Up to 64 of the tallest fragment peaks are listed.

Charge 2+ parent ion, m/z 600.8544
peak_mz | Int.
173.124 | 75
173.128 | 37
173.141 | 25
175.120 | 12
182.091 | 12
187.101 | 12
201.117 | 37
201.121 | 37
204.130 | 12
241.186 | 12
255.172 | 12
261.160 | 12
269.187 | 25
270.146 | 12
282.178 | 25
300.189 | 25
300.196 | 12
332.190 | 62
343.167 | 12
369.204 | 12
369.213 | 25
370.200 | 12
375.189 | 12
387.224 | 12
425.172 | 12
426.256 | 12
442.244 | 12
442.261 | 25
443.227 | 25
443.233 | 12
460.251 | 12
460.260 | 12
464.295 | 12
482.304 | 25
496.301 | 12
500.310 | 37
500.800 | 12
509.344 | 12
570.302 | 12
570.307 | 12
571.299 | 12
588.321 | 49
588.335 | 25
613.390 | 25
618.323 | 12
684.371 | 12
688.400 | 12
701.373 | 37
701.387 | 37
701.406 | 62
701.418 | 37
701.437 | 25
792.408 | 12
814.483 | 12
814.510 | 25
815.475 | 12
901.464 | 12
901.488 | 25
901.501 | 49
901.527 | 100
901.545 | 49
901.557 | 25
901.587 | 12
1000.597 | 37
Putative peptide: SLVSLIQQAGGK (very strong)
Modified residues: none
Theoretical neutral mass: 1199.6874 Da
Precursor error: +5.7 ppm
Explained intensity: 39%
Cleavages seen: 8 of 11
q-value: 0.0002
Organism: Chlamydomonas reinhardtii
Order not fixed by the main ion series: S1-L2, G10-K12
Fragment matches: 173.128: a2; 201.121: b2; 261.160: y3; 282.178: b3-H2O; 300.189: b3; 332.190: y4; 369.213: b4-H2O; 387.224: b4; 442.261: y9-H2O 2+; 443.227: y5-NH3; 460.251: y5; 482.304: b5-H2O; 500.310: b5; 500.800: y10 2+; 588.321: y6; 613.390: b6; 684.371: y7-NH3; 701.387: y7; 814.483: y8; 901.501: y9; 1000.597: y10

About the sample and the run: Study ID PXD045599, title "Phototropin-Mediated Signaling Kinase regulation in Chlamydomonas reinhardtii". Biological source: Chlamydomonas reinhardtii. The proteins were cleaved with trypsin. Acquisition instrument: TripleTOF 5600.